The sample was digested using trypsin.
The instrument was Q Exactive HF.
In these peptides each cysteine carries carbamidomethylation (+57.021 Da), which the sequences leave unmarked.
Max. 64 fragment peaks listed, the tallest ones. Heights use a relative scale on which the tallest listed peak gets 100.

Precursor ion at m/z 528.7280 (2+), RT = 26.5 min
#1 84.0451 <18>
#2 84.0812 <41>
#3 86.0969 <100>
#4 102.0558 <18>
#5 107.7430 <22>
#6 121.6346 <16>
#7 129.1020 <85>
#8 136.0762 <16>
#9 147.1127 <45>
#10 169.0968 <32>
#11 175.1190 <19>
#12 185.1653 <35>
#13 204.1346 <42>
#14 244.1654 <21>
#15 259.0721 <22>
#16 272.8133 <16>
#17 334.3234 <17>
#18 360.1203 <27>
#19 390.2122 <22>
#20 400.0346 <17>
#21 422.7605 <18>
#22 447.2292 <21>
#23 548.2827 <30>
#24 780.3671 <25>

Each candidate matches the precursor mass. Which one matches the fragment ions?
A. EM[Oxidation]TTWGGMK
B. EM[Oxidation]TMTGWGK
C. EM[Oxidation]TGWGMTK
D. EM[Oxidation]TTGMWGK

B
Per candidate, the matched b and y ions number 2 for A, 6 for B, 2 for C and 4 for D.

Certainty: 99%
Fragment ions: 129.10: y1-H2O | 147.11: y1 | 204.13: y2 | 84.08: imm K-NH3 | 548.28: y5 | 360.12: b3-H2O | 780.37: y7 | 259.07: b2-H2O | 390.21: y3 | 447.23: y4 | 102.06: a1 | 84.05: imm E-H2O